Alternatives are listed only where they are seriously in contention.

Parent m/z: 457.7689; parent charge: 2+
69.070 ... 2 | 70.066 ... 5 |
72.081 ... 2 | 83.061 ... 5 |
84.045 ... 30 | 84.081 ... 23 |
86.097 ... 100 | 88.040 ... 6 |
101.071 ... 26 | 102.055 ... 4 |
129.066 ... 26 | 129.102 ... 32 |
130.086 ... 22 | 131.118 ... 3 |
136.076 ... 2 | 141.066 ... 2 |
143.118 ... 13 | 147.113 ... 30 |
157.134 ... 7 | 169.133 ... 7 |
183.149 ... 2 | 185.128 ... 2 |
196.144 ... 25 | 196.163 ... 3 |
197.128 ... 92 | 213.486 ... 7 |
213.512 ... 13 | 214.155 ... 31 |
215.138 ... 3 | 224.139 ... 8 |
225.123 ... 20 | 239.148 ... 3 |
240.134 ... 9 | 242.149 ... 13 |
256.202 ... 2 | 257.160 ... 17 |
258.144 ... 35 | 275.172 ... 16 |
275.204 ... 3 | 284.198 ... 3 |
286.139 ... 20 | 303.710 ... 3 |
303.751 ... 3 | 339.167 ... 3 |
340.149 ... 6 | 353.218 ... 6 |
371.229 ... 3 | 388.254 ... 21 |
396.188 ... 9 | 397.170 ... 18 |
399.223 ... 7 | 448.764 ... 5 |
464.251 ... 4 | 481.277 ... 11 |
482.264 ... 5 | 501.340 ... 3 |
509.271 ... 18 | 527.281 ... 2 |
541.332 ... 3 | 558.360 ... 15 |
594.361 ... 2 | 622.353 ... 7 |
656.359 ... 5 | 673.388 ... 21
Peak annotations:
84.05  immonium Q-NH3
84.08  immonium K-NH3
86.10  immonium L/I
88.04  immonium D
101.07  a1
129.10  y1-H2O
130.09  y1-NH3
147.11  y1
214.16  a2
224.14  b2-H2O
225.12  b2-NH3
242.15  b2
257.16  y2-H2O
258.14  y2-NH3
275.17  y2
284.20  int GLL
286.14  int IDG
339.17  b3-H2O
340.15  b3-NH3
371.23  y3-NH3
388.25  y3
396.19  b4-H2O
397.17  b4-NH3
399.22  int IDGL
448.76  precursor-H2O++
501.34  y4
509.27  b5-H2O
527.28  b5
541.33  y5-NH3
558.36  y5
622.35  b6-H2O
656.36  y6-NH3
673.39  y6
Rank 1: QIDGLLQK (very high)
Mods: none | Formula: C40H71N11O13 | Monoisotopic mass: 913.5233 Da | Precursor error: -0.0 ppm | Share of listed intensity explained: 67% | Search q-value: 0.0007 | Protein's organism: Fructobacillus tropaeoli | Measured neutral mass: 913.523 Da

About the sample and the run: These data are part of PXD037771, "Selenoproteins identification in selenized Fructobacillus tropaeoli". The sample analysed here came from Fructobacillus tropaeoli. The digesting enzyme was trypsin. Fragmentation was carried out by HCD, with Q Exactive HF as the instrument.